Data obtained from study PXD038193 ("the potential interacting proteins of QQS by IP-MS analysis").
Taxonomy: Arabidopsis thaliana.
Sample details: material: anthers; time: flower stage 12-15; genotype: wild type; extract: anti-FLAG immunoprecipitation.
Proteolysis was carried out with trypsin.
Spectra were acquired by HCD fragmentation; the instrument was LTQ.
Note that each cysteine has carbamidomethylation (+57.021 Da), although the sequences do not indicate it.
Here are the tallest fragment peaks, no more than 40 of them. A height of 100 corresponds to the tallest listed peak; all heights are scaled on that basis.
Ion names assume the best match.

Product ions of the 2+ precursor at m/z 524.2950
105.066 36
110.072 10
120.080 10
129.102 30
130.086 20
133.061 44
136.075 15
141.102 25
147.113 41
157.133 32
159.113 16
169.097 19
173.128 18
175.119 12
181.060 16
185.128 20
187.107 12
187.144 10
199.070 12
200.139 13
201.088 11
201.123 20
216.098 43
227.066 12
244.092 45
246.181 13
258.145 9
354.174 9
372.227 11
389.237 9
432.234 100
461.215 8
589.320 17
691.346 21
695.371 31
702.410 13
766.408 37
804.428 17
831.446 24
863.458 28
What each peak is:
y1 +K: 147.113
y6: 695.371
y7 +A: 766.408
y8 +P: 863.458
y8²⁺: 432.234
b2 +IA: 185.128
y1-H2O: 129.102
y1-NH3: 130.086
a2: 157.133
immonium Y: 136.075
Candidate peptides:
  IAPAGQYSLK [good, 85%]
Mods: none | Share of listed intensity explained: 40% | Bond coverage: 4 of 9 | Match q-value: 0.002 | Measured neutral mass: 1046.575 Da